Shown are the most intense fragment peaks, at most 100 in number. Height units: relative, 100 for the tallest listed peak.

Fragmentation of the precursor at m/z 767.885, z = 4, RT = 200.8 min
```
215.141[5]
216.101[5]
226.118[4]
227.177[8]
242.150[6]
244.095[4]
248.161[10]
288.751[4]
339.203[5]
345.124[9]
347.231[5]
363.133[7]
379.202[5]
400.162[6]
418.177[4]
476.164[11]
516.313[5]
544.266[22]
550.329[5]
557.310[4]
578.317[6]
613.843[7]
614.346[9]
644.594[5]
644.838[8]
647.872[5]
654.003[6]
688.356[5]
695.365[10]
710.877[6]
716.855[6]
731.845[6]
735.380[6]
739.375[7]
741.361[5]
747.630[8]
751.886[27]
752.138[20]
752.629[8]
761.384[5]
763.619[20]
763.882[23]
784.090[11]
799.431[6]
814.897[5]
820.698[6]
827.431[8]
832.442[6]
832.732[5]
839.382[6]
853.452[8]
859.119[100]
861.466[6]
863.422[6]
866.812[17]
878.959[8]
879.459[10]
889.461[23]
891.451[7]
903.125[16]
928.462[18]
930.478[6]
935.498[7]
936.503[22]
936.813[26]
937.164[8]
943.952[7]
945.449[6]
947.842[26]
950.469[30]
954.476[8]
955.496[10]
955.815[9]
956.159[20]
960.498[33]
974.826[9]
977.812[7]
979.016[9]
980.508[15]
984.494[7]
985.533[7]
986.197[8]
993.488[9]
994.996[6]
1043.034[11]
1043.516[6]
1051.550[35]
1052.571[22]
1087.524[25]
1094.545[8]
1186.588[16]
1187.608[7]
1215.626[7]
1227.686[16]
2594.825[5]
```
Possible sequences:
#1 M[Oxidation]GGTMPEYRLQGLVSFVVHSQDQIMTK - 85%
Modifications: oxidation on M1
Calculated monoisotopic mass: 3067.4929 Da
Bond coverage: 11 of 26
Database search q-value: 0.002
Protein match: Glycine N-acyltransferase (Glyat, Q91XE0)
Position in protein: 230-256
Observed mass: 3067.511 Da
Ions assigned:
- 248.161: y2
- 345.124: b4-H2O
- 363.133: b4
- 379.202: y3
- 476.164: b5-H2O
- 544.266: y9²⁺
- 716.855: y12²⁺
- 735.380: y6
- 751.886: p-CH4SO⁴⁺
- 752.138: p-CH4SO⁴⁺ isotope
- 763.619: p-NH3⁴⁺
- 859.119: y22³⁺
- 863.422: y7
- 950.469: y8
- 955.496: y25³⁺
- 1087.524: y9
- 1094.545: b20-H2O²⁺
- 1186.588: y10

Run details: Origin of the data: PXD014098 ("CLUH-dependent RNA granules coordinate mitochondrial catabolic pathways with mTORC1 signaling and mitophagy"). The sample analysed here came from Mus musculus. Proteins extracted in 4% SDS, acetone precipitated, reduced/alkylated, LysC/trypsin digested, SDB-RPS StageTip desalted; Easy nLC 1000 with 50 cm C18 column, 240 min gradient, Q Exactive Plus DDA top10 HCD; MaxQuant LFQ. Experimental condition: material: primary hepatocytes; genotype: liver-specific Cluh knockout. The digesting enzyme was trypsin. Fragmentation was done with HCD.